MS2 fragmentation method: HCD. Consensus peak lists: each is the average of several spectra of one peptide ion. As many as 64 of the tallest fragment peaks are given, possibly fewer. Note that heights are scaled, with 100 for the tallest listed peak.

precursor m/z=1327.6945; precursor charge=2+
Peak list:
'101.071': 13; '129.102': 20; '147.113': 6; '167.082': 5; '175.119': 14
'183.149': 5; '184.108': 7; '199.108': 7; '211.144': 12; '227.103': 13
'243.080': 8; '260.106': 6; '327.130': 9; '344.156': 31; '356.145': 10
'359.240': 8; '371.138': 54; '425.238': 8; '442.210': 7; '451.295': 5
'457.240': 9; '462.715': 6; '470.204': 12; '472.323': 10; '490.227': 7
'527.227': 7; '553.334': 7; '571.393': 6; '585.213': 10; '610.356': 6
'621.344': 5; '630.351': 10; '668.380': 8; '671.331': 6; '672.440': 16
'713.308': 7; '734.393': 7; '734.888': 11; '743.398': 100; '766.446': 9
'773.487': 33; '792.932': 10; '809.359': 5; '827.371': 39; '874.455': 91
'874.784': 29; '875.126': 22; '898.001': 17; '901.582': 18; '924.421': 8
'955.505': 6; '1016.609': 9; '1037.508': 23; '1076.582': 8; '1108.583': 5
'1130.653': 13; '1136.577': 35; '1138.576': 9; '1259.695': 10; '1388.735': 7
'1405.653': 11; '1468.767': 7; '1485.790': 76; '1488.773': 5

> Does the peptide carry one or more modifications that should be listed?
Yes, this peptide carries oxidation on M2.

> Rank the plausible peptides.
QM(ox)QVGGKDPLVPEENDKTTVIALR (95%)

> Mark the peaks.
  101.07 a1+
  175.12 y1+
  356.15 internal PEE
  359.24 y3+
  425.24 internal DPLV
  472.32 y4+
  571.39 y5+
  585.21 internal PEEND
  672.44 y6+
  713.31 internal PEENDK
  734.39 y13-H2O++
  734.89 y13-NH3++
  743.40 y13++
  773.49 y7+
  792.93 y14++
  898.00 y16++
  901.58 y8+
  1016.61 y9+
  1076.58 y20++
  1130.65 y10+
  1259.70 y11+
  1388.74 y12+
  1468.77 y13-NH3+
  1485.79 y13+

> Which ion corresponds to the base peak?
m/z 743.398 is y13++: the last 13 residues (PEENDKTTVIALR), charge 2+.

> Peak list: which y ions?
y1, y3, y4, y5, y6, y7, y8, y9, y10, y11, y12, y13, y14, y16 and y20.

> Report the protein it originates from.
DNA-directed RNA polymerase subunit omega (rpoZ, P0A800), residues 29 to 52.

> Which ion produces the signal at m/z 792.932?
The identity of the m/z 792.932 peak is y14++: the last 14 residues (VPEENDKTTVIALR), charge 2+.